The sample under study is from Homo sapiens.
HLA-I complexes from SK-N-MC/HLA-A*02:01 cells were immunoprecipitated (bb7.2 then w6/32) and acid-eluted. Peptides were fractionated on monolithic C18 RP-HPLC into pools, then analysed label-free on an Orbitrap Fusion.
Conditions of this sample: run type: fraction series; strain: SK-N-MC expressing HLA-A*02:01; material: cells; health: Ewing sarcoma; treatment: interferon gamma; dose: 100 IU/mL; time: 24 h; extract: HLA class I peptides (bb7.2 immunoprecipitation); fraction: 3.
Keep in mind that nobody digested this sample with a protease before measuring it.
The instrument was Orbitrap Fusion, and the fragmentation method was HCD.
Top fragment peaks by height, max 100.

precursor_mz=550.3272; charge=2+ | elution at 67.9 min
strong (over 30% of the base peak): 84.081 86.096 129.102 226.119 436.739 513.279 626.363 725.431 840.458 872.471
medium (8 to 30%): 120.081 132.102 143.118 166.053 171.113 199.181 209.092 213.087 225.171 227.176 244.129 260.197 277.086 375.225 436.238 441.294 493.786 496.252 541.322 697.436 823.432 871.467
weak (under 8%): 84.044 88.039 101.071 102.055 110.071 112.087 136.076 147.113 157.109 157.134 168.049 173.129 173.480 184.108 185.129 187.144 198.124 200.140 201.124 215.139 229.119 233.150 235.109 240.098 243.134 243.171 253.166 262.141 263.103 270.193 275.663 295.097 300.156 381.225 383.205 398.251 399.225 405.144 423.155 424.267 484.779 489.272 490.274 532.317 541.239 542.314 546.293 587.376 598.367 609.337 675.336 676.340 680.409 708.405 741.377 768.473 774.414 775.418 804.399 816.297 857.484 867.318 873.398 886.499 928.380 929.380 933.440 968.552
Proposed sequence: RLQDLVDKL
Reliability: near certain
Mods: none | Calculated monoisotopic mass: 1098.6397 Da | Error: +0.1 ppm | Share of listed intensity explained: 46% | Stretches of unproven order: R1-L2
Assigned peaks:
b4 513.28
imm(L/I) 86.10
b7 840.46
b6 725.43
imm(K-NH3) 84.08
b5 626.36
b4-NH3 496.25
a6 697.44
y2 260.20
precursor-H2O++ 541.32
y1 132.10
y3 375.23
b7-NH3 823.43
imm(Q-NH3) 84.04
b8 968.55
imm(R-NH3) 112.09
b5-NH3 609.34
y2-NH3 243.17
imm(Q) 101.07
b3 398.25
y5 587.38
b2-NH3 253.17
a5 598.37
b2 270.19
imm(D) 88.04
b6-NH3 708.41
b8++ 484.78
b3-NH3 381.23
Likely also present: VALDFEQEM[+15.9949]/2 at m/z 549.25, with y1 166.05, b2 171.11, y2 295.10, b4 399.23, y3 423.16, b5 546.29, b6 675.34